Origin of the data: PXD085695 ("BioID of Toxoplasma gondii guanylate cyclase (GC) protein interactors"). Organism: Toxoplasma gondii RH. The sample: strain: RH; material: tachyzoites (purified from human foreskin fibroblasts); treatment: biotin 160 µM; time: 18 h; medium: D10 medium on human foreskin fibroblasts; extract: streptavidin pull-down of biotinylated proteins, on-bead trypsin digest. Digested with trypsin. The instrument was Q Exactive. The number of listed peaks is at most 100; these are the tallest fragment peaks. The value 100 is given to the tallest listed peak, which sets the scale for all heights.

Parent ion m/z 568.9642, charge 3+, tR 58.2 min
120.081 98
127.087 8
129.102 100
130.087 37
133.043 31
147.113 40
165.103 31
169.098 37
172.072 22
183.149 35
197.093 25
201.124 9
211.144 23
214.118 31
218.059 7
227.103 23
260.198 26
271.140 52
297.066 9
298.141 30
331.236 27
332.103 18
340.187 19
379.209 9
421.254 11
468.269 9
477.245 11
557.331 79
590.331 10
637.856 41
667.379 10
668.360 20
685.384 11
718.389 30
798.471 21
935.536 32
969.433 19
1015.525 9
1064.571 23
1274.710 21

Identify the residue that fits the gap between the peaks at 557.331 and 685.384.
The distance between the peaks is 128.053, which fits the residue mass of glutamine (Q), 128.059.

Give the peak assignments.
y1 +K 147.113
y2 +L 260.198
y3 +A 331.236
y5 +PE 557.331
y6 +Q 685.384
y7 +L 798.471
y8 +H 935.536
y8^2+ 468.269
y9 +E 1064.571
y11 +PL 1274.710
y11^2+ 637.856
b2 +VN 214.118
b3 +G 271.140
y1-H2O 129.102
y1-NH3 130.087
y6-H2O 667.379
y6-NH3 668.360
b2-NH3 197.093
int NG 172.072
int PL-CO 183.149
int PL 211.144
int GC[Carbamidomethyl] 218.059
int PE 227.103
int PEA 298.141
int NGC[Carbamidomethyl] 332.103
int PLE 340.187
int HLQ 379.209
int PLEH 477.245
int PLEHL 590.331
int PLEHLQ 718.389
imm C(cam) 133.043

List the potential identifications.
* VNGC[Carbamidomethyl]PLEHLQPEALK [99%]

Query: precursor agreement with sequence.
Theoretical m/z 568.9628; mass error +2.5 ppm.

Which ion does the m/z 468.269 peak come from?
m/z 468.269 is y8^2+: the last 8 residues (HLQPEALK), charge 2+.

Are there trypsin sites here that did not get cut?
None were missed.